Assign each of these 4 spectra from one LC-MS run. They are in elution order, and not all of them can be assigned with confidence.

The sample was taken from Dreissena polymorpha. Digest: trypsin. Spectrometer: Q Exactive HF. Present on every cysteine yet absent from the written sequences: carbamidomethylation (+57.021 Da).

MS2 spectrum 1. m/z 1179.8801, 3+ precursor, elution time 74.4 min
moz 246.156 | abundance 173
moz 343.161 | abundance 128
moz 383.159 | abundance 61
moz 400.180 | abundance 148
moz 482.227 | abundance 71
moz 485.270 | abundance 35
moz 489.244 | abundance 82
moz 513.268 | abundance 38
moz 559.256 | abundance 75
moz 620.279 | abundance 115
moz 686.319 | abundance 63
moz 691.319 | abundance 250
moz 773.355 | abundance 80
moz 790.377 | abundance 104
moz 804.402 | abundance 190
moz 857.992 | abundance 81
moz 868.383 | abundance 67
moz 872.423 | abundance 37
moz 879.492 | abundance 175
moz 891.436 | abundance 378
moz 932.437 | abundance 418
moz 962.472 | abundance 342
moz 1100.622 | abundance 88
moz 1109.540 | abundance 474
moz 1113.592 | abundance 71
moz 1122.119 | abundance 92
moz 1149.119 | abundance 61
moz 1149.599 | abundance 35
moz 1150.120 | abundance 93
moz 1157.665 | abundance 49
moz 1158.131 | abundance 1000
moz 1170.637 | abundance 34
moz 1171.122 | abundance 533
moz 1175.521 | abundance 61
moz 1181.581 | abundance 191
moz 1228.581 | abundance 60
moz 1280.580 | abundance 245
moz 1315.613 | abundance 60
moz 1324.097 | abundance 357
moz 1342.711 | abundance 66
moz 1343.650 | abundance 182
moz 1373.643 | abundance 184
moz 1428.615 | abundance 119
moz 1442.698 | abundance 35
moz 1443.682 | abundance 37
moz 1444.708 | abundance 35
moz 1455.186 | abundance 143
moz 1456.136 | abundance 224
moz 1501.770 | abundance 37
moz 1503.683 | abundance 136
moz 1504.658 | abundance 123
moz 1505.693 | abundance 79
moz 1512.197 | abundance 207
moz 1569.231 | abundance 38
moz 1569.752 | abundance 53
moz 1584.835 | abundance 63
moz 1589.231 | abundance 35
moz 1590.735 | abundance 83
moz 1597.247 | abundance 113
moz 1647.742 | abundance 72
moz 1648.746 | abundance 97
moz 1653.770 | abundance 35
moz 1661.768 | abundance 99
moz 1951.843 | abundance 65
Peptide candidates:
1) NVEGLNYVSPIRNQGSCGSCYAFASLAMNEAR isolated at M+2	0.99
Modified residues: only the fixed ones | Source protein: Dipeptidyl peptidase 1 (DPMN_120443, A0A9D4JS42)
Identified fragments:
moz 246.156 | abundance 173 | ann y2
moz 343.161 | abundance 128 | ann b3
moz 383.159 | abundance 61 | ann b4-NH3
moz 400.180 | abundance 148 | ann b4
moz 482.227 | abundance 71 | ann ?
moz 485.270 | abundance 35 | ann a5
moz 489.244 | abundance 82 | ann y4
moz 513.268 | abundance 38 | ann b5
moz 559.256 | abundance 75 | ann ?
moz 620.279 | abundance 115 | ann y5
moz 686.319 | abundance 63 | ann ?
moz 691.319 | abundance 250 | ann y6
moz 773.355 | abundance 80 | ann b7-NH3
moz 790.377 | abundance 104 | ann b7
moz 804.402 | abundance 190 | ann y7
moz 857.992 | abundance 81 | ann ?
moz 868.383 | abundance 67 | ann ?
moz 872.423 | abundance 37 | ann b8-NH3
moz 879.492 | abundance 175 | ann ?
moz 891.436 | abundance 378 | ann y8
moz 932.437 | abundance 418 | ann ?
moz 962.472 | abundance 342 | ann y9
moz 1100.622 | abundance 88 | ann ?
moz 1109.540 | abundance 474 | ann y10
moz 1113.592 | abundance 71 | ann ?
moz 1122.119 | abundance 92 | ann ?
moz 1149.119 | abundance 61 | ann ?
moz 1149.599 | abundance 35 | ann ?
moz 1150.120 | abundance 93 | ann ?
moz 1157.665 | abundance 49 | ann ?
moz 1158.131 | abundance 1000 | ann ?
moz 1170.637 | abundance 34 | ann ?
moz 1171.122 | abundance 533 | ann ?
moz 1175.521 | abundance 61 | ann y21++
moz 1181.581 | abundance 191 | ann ?
moz 1228.581 | abundance 60 | ann ?
moz 1280.580 | abundance 245 | ann y23++
moz 1315.613 | abundance 60 | ann ?
moz 1324.097 | abundance 357 | ann y24++
moz 1342.711 | abundance 66 | ann b12
moz 1343.650 | abundance 182 | ann y12
moz 1373.643 | abundance 184 | ann y25++
moz 1428.615 | abundance 119 | ann ?
moz 1442.698 | abundance 35 | ann ?
moz 1443.682 | abundance 37 | ann ?
moz 1444.708 | abundance 35 | ann ?
moz 1455.186 | abundance 143 | ann y26++
moz 1456.136 | abundance 224 | ann ?
moz 1501.770 | abundance 37 | ann ?
moz 1503.683 | abundance 136 | ann y13
moz 1504.658 | abundance 123 | ann ?
moz 1505.693 | abundance 79 | ann ?
moz 1512.197 | abundance 207 | ann y27++
moz 1569.231 | abundance 38 | ann ?
moz 1569.752 | abundance 53 | ann ?
moz 1584.835 | abundance 63 | ann b14
moz 1589.231 | abundance 35 | ann ?
moz 1590.735 | abundance 83 | ann y14
moz 1597.247 | abundance 113 | ann y29++
moz 1647.742 | abundance 72 | ann y15
moz 1648.746 | abundance 97 | ann y15 13C
moz 1653.770 | abundance 35 | ann ?
moz 1661.768 | abundance 99 | ann y30++
moz 1951.843 | abundance 65 | ann y18

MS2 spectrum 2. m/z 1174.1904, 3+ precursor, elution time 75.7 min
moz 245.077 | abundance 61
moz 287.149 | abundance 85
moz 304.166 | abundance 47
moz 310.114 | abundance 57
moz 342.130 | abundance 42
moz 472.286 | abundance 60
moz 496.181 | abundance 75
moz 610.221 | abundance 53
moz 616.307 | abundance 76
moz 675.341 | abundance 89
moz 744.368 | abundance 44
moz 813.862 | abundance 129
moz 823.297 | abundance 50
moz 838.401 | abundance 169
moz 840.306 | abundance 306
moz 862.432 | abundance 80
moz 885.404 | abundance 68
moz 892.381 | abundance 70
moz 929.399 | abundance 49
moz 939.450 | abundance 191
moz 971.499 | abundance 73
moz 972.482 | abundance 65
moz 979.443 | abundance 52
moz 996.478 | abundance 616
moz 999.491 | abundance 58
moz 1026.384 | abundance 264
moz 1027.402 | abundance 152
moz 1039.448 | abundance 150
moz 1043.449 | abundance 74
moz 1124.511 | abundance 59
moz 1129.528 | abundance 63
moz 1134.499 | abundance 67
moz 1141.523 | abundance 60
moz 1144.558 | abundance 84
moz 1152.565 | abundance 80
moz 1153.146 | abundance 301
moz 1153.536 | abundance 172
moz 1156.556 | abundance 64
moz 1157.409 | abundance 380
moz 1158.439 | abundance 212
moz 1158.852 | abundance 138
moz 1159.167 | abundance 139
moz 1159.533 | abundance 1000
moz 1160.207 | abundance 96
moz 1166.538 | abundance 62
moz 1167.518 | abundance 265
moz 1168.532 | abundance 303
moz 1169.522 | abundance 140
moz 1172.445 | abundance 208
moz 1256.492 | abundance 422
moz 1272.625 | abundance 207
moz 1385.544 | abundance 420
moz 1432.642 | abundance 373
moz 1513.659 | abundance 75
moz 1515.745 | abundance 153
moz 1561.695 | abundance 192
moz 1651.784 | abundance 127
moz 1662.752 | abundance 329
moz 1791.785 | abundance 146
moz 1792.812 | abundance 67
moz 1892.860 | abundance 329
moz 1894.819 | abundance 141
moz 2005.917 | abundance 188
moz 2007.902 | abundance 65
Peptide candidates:
1) HGDGENTEWMVEKITETECIYGTYSQGVER isolated at M+2	0.99
Modified residues: only the fixed ones | Source protein: Lipoxygenase domain-containing protein (DPMN_013206, A0A9D4S276)
Identified fragments:
moz 245.077 | abundance 61 | ann ?
moz 287.149 | abundance 85 | ann ?
moz 304.166 | abundance 47 | ann y2
moz 310.114 | abundance 57 | ann b3
moz 342.130 | abundance 42 | ann ?
moz 472.286 | abundance 60 | ann ?
moz 496.181 | abundance 75 | ann b5
moz 610.221 | abundance 53 | ann b6
moz 616.307 | abundance 76 | ann ?
moz 675.341 | abundance 89 | ann y6
moz 744.368 | abundance 44 | ann ?
moz 813.862 | abundance 129 | ann b14++
moz 823.297 | abundance 50 | ann b8-NH3
moz 838.401 | abundance 169 | ann y7
moz 840.306 | abundance 306 | ann b8
moz 862.432 | abundance 80 | ann ?
moz 885.404 | abundance 68 | ann ?
moz 892.381 | abundance 70 | ann ?
moz 929.399 | abundance 49 | ann ?
moz 939.450 | abundance 191 | ann y8
moz 971.499 | abundance 73 | ann ?
moz 972.482 | abundance 65 | ann ?
moz 979.443 | abundance 52 | ann b17++
moz 996.478 | abundance 616 | ann y9
moz 999.491 | abundance 58 | ann ?
moz 1026.384 | abundance 264 | ann b9
moz 1027.402 | abundance 152 | ann ?
moz 1039.448 | abundance 150 | ann ?
moz 1043.449 | abundance 74 | ann ?
moz 1124.511 | abundance 59 | ann ?
moz 1129.528 | abundance 63 | ann ?
moz 1134.499 | abundance 67 | ann ?
moz 1141.523 | abundance 60 | ann y10-H2O
moz 1144.558 | abundance 84 | ann ?
moz 1152.565 | abundance 80 | ann ?
moz 1153.146 | abundance 301 | ann ?
moz 1153.536 | abundance 172 | ann ?
moz 1156.556 | abundance 64 | ann ?
moz 1157.409 | abundance 380 | ann b10
moz 1158.439 | abundance 212 | ann ?
moz 1158.852 | abundance 138 | ann ?
moz 1159.167 | abundance 139 | ann ?
moz 1159.533 | abundance 1000 | ann y10
moz 1160.207 | abundance 96 | ann ?
moz 1166.538 | abundance 62 | ann ?
moz 1167.518 | abundance 265 | ann prec-H2O+++
moz 1168.532 | abundance 303 | ann ?
moz 1169.522 | abundance 140 | ann ?
moz 1172.445 | abundance 208 | ann ?
moz 1256.492 | abundance 422 | ann b11
moz 1272.625 | abundance 207 | ann y11
moz 1385.544 | abundance 420 | ann b12
moz 1432.642 | abundance 373 | ann y12
moz 1513.659 | abundance 75 | ann b13
moz 1515.745 | abundance 153 | ann ?
moz 1561.695 | abundance 192 | ann y13
moz 1651.784 | abundance 127 | ann ?
moz 1662.752 | abundance 329 | ann y14
moz 1791.785 | abundance 146 | ann y15
moz 1792.812 | abundance 67 | ann ?
moz 1892.860 | abundance 329 | ann y16
moz 1894.819 | abundance 141 | ann ?
moz 2005.917 | abundance 188 | ann y17
moz 2007.902 | abundance 65 | ann ?

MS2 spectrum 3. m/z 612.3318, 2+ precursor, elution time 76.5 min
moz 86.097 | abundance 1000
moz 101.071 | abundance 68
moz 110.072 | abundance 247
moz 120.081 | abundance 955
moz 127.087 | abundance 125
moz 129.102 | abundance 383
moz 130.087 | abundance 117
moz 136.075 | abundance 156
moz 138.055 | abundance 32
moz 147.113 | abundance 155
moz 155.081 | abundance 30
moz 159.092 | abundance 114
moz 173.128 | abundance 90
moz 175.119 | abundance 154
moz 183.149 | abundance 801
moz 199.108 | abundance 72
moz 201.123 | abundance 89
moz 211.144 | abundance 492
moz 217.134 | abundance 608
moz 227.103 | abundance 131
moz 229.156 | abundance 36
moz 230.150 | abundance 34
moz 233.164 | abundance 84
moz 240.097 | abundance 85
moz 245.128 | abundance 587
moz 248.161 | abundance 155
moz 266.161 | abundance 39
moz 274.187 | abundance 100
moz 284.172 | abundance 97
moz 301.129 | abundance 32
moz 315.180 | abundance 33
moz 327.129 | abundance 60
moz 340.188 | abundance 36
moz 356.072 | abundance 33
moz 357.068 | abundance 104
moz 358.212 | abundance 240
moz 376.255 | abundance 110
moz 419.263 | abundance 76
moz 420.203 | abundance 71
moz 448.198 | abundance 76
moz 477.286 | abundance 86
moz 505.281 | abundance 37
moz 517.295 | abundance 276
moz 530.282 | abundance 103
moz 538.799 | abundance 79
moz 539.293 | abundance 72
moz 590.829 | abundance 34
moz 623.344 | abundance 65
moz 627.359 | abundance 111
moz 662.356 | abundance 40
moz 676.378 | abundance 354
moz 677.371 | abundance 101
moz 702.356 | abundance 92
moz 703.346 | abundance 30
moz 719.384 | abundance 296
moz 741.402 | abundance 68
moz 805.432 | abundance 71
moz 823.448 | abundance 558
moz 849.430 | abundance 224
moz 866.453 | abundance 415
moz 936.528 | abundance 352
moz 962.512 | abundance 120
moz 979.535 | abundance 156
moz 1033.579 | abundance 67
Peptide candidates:
1) FPLFGGWK[Carbamyl]TK	0.85
Modified residues: carbamylation on K8 | Precursor error: -0.7 ppm | Source protein: Dolichyl-diphosphooligosaccharide--protein glycosyltransferase subunit 1 (DPMN_005286, A0A9D4MRV9)
Identified fragments:
moz 86.097 | abundance 1000 | ann immonium L/I
moz 101.071 | abundance 68 | ann ?
moz 110.072 | abundance 247 | ann ?
moz 120.081 | abundance 955 | ann immonium F
moz 127.087 | abundance 125 | ann ?
moz 129.102 | abundance 383 | ann y1-H2O
moz 130.087 | abundance 117 | ann y1-NH3
moz 136.075 | abundance 156 | ann ?
moz 138.055 | abundance 32 | ann ?
moz 147.113 | abundance 155 | ann y1
moz 155.081 | abundance 30 | ann ?
moz 159.092 | abundance 114 | ann immonium W
moz 173.128 | abundance 90 | ann ?
moz 175.119 | abundance 154 | ann ?
moz 183.149 | abundance 801 | ann PL-CO internal
moz 199.108 | abundance 72 | ann ?
moz 201.123 | abundance 89 | ann ?
moz 211.144 | abundance 492 | ann PL internal
moz 217.134 | abundance 608 | ann a2
moz 227.103 | abundance 131 | ann ?
moz 229.156 | abundance 36 | ann ?
moz 230.150 | abundance 34 | ann y2-H2O
moz 233.164 | abundance 84 | ann ?
moz 240.097 | abundance 85 | ann ?
moz 245.128 | abundance 587 | ann b2
moz 248.161 | abundance 155 | ann y2
moz 266.161 | abundance 39 | ann ?
moz 274.187 | abundance 100 | ann ?
moz 284.172 | abundance 97 | ann ?
moz 301.129 | abundance 32 | ann GGW internal
moz 315.180 | abundance 33 | ann ?
moz 327.129 | abundance 60 | ann ?
moz 340.188 | abundance 36 | ann ?
moz 356.072 | abundance 33 | ann ?
moz 357.068 | abundance 104 | ann ?
moz 358.212 | abundance 240 | ann b3
moz 376.255 | abundance 110 | ann ?
moz 419.263 | abundance 76 | ann y3
moz 420.203 | abundance 71 | ann ?
moz 448.198 | abundance 76 | ann FGGW internal
moz 477.286 | abundance 86 | ann a4
moz 505.281 | abundance 37 | ann b4
moz 517.295 | abundance 276 | ann ?
moz 530.282 | abundance 103 | ann ?
moz 538.799 | abundance 79 | ann y9++
moz 539.293 | abundance 72 | ann ?
moz 590.829 | abundance 34 | ann ?
moz 623.344 | abundance 65 | ann ?
moz 627.359 | abundance 111 | ann ?
moz 662.356 | abundance 40 | ann y5
moz 676.378 | abundance 354 | ann ?
moz 677.371 | abundance 101 | ann ?
moz 702.356 | abundance 92 | ann y6-NH3
moz 703.346 | abundance 30 | ann ?
moz 719.384 | abundance 296 | ann y6
moz 741.402 | abundance 68 | ann ?
moz 805.432 | abundance 71 | ann ?
moz 823.448 | abundance 558 | ann ?
moz 849.430 | abundance 224 | ann y7-NH3
moz 866.453 | abundance 415 | ann y7
moz 936.528 | abundance 352 | ann ?
moz 962.512 | abundance 120 | ann y8-NH3
moz 979.535 | abundance 156 | ann y8
moz 1033.579 | abundance 67 | ann ?

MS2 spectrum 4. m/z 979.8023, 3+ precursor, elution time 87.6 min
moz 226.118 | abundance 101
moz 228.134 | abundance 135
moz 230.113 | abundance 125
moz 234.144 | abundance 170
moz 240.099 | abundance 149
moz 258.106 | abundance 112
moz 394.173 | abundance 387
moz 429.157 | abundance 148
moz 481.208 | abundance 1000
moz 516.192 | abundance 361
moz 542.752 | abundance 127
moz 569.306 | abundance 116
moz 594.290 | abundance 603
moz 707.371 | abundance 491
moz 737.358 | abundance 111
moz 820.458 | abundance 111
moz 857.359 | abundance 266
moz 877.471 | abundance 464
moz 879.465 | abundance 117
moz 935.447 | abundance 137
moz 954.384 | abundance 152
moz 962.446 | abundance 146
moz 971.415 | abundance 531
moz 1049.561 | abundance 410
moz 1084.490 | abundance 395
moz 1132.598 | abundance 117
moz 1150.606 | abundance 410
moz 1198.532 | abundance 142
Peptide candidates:
1) SPDTDPMLNLMSVGAEQTATGILLSCSK isolated at M+1	0.50
2) SPDTDPMLNLMSVGAEQ[Deamidated]TATGILLSCSK	0.40
Either deamidation, or the instrument picked a heavier isotope.
Source protein: Beta-chimaerin (DPMN_001823, A0A9D4MK32)
Identified fragments for the first candidate:
moz 226.118 | abundance 101 | ann ?
moz 228.134 | abundance 135 | ann LN internal
moz 230.113 | abundance 125 | ann QT internal
moz 234.144 | abundance 170 | ann y2
moz 240.099 | abundance 149 | ann EQ-H2O internal
moz 258.106 | abundance 112 | ann EQ internal
moz 394.173 | abundance 387 | ann y3
moz 429.157 | abundance 148 | ann PDTD internal
moz 481.208 | abundance 1000 | ann y4
moz 516.192 | abundance 361 | ann b5
moz 542.752 | abundance 127 | ann ?
moz 569.306 | abundance 116 | ann PMLNL internal
moz 594.290 | abundance 603 | ann y5
moz 707.371 | abundance 491 | ann y6
moz 737.358 | abundance 111 | ann ?
moz 820.458 | abundance 111 | ann y7
moz 857.359 | abundance 266 | ann b8
moz 877.471 | abundance 464 | ann y8
moz 879.465 | abundance 117 | ann ?
moz 935.447 | abundance 137 | ann ?
moz 954.384 | abundance 152 | ann b9-NH3
moz 962.446 | abundance 146 | ann ?
moz 971.415 | abundance 531 | ann b9
moz 1049.561 | abundance 410 | ann y10
moz 1084.490 | abundance 395 | ann b10
moz 1132.598 | abundance 117 | ann y11-H2O
moz 1150.606 | abundance 410 | ann y11
moz 1198.532 | abundance 142 | ann ?